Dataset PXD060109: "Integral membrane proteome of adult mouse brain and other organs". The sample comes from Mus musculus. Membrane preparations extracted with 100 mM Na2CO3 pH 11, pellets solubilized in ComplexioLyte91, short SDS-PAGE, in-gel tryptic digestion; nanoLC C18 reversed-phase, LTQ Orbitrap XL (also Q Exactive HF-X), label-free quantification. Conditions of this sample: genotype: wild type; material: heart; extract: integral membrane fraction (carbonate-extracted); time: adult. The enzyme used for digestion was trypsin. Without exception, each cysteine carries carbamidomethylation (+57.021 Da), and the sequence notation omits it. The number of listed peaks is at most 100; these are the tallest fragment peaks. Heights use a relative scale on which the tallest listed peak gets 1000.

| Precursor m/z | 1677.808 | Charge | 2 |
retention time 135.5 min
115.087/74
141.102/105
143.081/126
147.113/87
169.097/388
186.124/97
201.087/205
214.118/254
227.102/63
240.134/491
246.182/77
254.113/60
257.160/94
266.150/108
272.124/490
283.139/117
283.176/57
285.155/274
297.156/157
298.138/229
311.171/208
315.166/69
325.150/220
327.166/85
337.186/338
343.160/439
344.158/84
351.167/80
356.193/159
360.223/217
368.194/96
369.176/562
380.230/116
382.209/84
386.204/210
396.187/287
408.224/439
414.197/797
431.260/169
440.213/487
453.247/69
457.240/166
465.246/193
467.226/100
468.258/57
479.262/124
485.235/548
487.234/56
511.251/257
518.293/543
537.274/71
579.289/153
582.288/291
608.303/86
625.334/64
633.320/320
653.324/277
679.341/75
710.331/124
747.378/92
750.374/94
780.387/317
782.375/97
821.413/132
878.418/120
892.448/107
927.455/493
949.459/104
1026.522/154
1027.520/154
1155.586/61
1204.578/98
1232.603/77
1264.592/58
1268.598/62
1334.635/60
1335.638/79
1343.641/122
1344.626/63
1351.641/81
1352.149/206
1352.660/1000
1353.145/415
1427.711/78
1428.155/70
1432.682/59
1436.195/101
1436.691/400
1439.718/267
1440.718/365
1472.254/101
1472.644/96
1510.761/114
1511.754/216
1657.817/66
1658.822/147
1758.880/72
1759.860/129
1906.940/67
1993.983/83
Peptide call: AEAAAAPAPAAGPGQMSFTFASPTQVFFDSANVK (0.99)
Calculated monoisotopic mass: 3353.6027 Da
Bonds covered: 23 of 33
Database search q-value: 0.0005
Identified fragments: 115.087: internal-AA-CO, 141.102: internal-AP-CO, 143.081: internal-AA, 147.113: y1, 169.097: internal-AP, 186.124: internal-NV-CO, 201.087: b2, 214.118: internal-NV, 240.134: internal-AAP, 246.182: y2, 254.113: b3-H2O, 266.150: internal-PAP, 272.124: b3, 283.139: internal-PGQ, 285.155: internal-ANV, 297.156: internal-PAAG, 311.171: internal-AAAP, 315.166: a4, 325.150: b4-H2O, 327.166: internal-PTQ, 337.186: internal-APAP, 343.160: b4, 360.223: y3, 386.204: a5, 396.187: b5-H2O, 408.224: internal-PAPAA, 414.197: b5, 431.260: y4, 457.240: a6, 465.246: internal-PAPAAG, 467.226: b6-H2O, 485.235: b6, 518.293: y5, 582.288: b7, 625.334: a8, 633.320: y6, 653.324: b8, 750.374: b9, 780.387: y7, 821.413: b10, 892.448: b11, 927.455: y8, 1026.522: y9, 1027.520: y9 iso1, 1344.626: b16-H2O, 1351.641: y26(2+), 1352.149: y26(2+) iso1, 1439.718: y13, 1440.718: y13 iso1, 1510.761: y14, 1657.817: y15, 1758.880: y16